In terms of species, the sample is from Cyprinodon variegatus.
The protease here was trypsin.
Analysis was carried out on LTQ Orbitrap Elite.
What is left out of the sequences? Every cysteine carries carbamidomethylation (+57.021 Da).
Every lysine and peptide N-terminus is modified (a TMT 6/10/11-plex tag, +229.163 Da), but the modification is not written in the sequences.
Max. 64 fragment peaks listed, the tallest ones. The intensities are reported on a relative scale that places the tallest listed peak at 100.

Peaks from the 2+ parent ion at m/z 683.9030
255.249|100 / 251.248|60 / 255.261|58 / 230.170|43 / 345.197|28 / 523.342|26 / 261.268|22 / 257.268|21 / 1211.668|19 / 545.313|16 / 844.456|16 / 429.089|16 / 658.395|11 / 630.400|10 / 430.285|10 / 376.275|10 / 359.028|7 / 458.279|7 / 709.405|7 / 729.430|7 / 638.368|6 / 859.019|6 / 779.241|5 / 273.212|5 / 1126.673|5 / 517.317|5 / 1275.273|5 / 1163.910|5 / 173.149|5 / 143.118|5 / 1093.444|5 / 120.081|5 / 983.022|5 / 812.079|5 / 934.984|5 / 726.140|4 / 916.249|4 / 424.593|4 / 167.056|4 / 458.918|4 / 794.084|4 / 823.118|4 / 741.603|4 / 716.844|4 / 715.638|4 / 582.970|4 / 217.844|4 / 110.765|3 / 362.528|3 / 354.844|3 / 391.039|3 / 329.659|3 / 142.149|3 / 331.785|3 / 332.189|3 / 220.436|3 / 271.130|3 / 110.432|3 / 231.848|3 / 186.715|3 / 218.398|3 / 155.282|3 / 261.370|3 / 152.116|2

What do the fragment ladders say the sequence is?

The neutral mass is 1365.791 Da for the 2+ precursor at m/z 683.9030.

Stepping through the y ions from the C-terminus, beginning from water plus a proton (19.018):
y1 376.275: +357.257 = K(+229.16)
y2 523.342: +147.067 = F
y3 638.368: +115.026 = D
y4 709.405: +71.037 = A
From the last y ion up to MH+: 657.39 = an unresolved gap

With a proton (1.007) as the starting point, the b ladder from the N-terminus reads:
b1 345.197: +344.190 = D with the terminal +229.16
b2 458.279: +113.082 = L/I
b3 545.313: +87.034 = S
b4 658.395: +113.082 = L/I
b5 729.430: +71.035 = A
b6 844.456: +115.026 = D
MH+ less water exceeds the last b ion by 504.33, corresponding to possibly F + K(+229.16)

The matching sequence is DLSLADFK, which has a calculated mass of 1365.791 Da. Note that the steps do not separate L from I.

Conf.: secure
Matched peaks: whole tag (230.170) | b1 (345.197) | y2 (523.342) | b3 (545.313) | b6 (844.456) | b4 (658.395) | a4 (630.400) | a2 (430.285) | y1 (376.275) | b2 (458.279) | y4 (709.405) | b5 (729.430) | y3 (638.368) | a3 (517.317) | imm(F) (120.081)